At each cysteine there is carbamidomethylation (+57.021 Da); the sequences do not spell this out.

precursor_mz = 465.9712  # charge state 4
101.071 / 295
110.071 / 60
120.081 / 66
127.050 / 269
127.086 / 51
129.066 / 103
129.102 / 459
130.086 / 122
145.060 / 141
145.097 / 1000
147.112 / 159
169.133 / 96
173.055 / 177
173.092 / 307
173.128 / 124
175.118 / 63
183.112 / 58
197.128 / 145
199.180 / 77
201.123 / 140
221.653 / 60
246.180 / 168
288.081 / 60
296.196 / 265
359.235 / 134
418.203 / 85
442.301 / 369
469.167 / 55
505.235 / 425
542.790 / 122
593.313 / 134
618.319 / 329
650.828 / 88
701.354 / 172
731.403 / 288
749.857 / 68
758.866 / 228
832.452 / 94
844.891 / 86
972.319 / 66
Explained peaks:
  147.112 y1 +K
  246.180 y2 +V
  173.128 y3^2 +V
  442.301 y4 +P
  221.653 y4^2
  359.235 y6^2 +FK
  542.790 y9^2 +HDD
  593.313 y10^2 +T
  650.828 y11^2 +D
  701.354 y12^2 +T
  758.866 y13^2 +D
  844.891 y15^2 +GD
  173.092 b2 +TA
  129.102 y1-H2O
  130.086 y1-NH3
  749.857 y13-H2O^2
  145.097 a2
  101.071 int AG-CO
  129.066 int AG
  145.060 int GD-CO
  169.133 int PV-CO
  173.055 int GD
  197.128 int PV
  288.081 int GDD
  296.196 int PVV
  469.167 int DTHD
  110.071 H immonium
  120.081 F immonium
Interpretation: TAGDDTDTHDDFKPVVK - confident, 99%
Mods: none | Mass error: +1.1 ppm | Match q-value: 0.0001 | Measured neutral mass: 1859.856 Da | Order not shown by the fragments: T1-A2, G3-D4, H9-D11, F12-K13
Looks chimeric with: VTIISGADR [z=2] - y1 175.118, b2 201.123, y4 418.203, y5 505.235, y6 618.319, y7 731.403, y8 832.452

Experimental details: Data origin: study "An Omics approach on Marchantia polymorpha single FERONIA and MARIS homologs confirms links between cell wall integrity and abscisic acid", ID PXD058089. Sample organism: Marchantia polymorpha. Experimental condition: run type: fraction series; material: thallus with rhizoids; pooled conditions: Tak-1, Tak-2, Mpfer-1, Mpmri-1; extract: strong cation exchange fractionation; fraction: SCX fraction 6. Enzymatic digestion was performed using trypsin. Tandem mass spectra were obtained on Q Exactive Plus by means of HCD fragmentation.